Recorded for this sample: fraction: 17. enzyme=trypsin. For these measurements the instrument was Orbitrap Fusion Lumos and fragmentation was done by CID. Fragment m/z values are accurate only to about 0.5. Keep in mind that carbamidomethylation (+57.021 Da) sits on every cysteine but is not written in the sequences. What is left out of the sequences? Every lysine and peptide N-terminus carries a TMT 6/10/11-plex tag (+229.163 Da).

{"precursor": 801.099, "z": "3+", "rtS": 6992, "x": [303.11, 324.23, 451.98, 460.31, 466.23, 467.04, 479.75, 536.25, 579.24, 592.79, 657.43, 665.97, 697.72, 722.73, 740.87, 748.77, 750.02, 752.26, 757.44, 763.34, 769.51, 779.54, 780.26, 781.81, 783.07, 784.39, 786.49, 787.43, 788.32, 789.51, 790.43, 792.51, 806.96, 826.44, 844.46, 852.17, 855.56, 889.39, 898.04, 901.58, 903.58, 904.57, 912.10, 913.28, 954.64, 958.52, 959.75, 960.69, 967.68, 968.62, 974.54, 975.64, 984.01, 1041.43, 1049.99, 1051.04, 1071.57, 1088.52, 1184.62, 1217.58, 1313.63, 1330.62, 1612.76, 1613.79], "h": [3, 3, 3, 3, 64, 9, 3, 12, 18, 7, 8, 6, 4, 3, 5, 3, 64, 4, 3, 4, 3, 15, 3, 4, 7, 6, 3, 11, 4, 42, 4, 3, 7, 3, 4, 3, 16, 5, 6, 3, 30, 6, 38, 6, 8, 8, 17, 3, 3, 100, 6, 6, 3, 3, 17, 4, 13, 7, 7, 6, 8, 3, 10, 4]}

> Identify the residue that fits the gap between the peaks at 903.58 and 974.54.
The two peaks differ by 70.96; this matches alanine (A), residue mass 71.04.

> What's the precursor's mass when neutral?
From (m/z − 1.00728) × 3 we get 2400.275 Da.

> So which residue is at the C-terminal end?
Arginine (R)

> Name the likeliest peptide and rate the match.
  MVGGGGVGGGLLENANPLIYQR [almost certain]

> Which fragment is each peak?
968.62 b19++, 750.02 b15++, 466.23 y3, 789.51 y6, 912.10 b18++, 903.58 y7, 579.24 y4, 1049.99 b20++, 959.75 b19-H2O++, 855.56 b17++, 779.54 y14++, 1071.57 b11, 536.25 b11++, 787.43 b7, 1612.76 b16, 467.04 y3 isotope, 1313.63 b13, 958.52 b10, 806.96 b16++, 592.79 b12++, 1184.62 b12, 1088.52 y9, 904.57 y7 isotope, 1217.58 y10, 974.54 y8, 665.97 y11++, 740.87 b15-H2O++, 790.43 y6 isotope, 788.32 b7 isotope, 844.46 b8, 1613.79 b16 isotope, 826.44 b8-H2O, 722.73 y12++, 303.11 y2, 901.58 b9, 460.31 b2, 769.51 b7-H2O, 1330.62 y11